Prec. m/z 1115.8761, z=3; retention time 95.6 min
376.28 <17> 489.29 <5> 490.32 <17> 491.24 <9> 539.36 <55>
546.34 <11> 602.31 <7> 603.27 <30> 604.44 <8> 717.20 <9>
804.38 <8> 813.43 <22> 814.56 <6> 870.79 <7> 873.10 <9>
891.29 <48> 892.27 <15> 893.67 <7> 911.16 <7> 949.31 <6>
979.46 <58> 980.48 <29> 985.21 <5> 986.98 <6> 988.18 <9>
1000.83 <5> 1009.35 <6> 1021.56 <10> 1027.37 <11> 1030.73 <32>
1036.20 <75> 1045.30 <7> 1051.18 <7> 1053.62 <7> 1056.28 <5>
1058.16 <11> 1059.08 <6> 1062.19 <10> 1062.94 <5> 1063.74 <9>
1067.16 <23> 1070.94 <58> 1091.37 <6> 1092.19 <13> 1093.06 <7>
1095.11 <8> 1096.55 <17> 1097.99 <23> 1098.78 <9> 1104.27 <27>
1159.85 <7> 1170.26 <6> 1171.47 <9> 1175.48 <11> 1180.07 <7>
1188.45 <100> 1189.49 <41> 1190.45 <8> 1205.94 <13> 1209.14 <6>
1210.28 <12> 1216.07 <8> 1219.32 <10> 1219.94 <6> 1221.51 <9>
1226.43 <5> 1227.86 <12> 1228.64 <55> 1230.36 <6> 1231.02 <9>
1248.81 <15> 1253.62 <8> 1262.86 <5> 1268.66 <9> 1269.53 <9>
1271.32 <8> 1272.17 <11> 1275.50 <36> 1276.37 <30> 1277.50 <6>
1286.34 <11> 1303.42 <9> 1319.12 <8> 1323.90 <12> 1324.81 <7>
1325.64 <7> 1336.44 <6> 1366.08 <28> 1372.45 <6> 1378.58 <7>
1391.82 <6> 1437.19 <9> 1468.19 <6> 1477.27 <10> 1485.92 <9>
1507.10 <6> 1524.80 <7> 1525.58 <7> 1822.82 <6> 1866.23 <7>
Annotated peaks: 376.28: y1 +K[TMT6plex]; 489.29: y2 +I; 546.34: y3 +G; 603.27: y4 +G; 813.43: y6 +PL; 980.48: y7 +S[Phospho]; 539.36: y8++ +P; 1221.51: y10 +GS; 1336.44: y11 +D; 1036.20: y18++; 1227.86: y22++; 717.20: b4; 804.38: b5 +S; 891.29: b6 +S; 1188.45: b9 +PSI; 1275.50: b10 +S; 1091.37: b19++; 1485.92: b27++; 979.46: y8-H3PO4; 490.32: y8-H3PO4++; 870.79: y15-H2O++; 986.98: y18-H3PO4++; 1030.73: y19-H3PO4++; 1171.47: b9-NH3; 1027.37: y18-NH3++ or y18-H2O++; 1070.94: y19-H2O++ or y19-NH3++; 604.44: y4 iso1; 814.56: y6 iso1; 892.27: b6 iso1; 1189.49: b9 iso1; 1276.37: b10 iso1
Proposed sequence: [TMT6plex]-MQNNSSPSISPNTSFTSDGSPS[Phospho]PLGGIK[TMT6plex]
Confidence: 0.98
Modifications: a TMT 6/10/11-plex tag on the N-terminus, phosphorylation on S22 and a TMT 6/10/11-plex tag on K28
Molecular formula: C133[13C]8H228N35[15N]2O52PS
Monoisotopic mass: 3344.6001 Da
Precursor mass error: +1.9 ppm
Matched intensity: 54%
Bond coverage: 15 of 27
Protein match: 5'-3' exoribonuclease 2 (XRN2, Q9H0D6)
Residues: 466-493
Observed mass: 3344.606 Da
Order taken from the database: M1-N4, P7-I9, P11-S17, P23-L24

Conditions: Sample source (organism): Homo sapiens. Recorded for this sample: strain: HEK293T; material: cells; extract: phosphopeptide enrichment (Fe-NTA); fraction: 1. The protein sample was treated with trypsin for digestion. Measured on Orbitrap Fusion Lumos (CID). Fragment masses are of low resolution, good to about 0.5 m/z.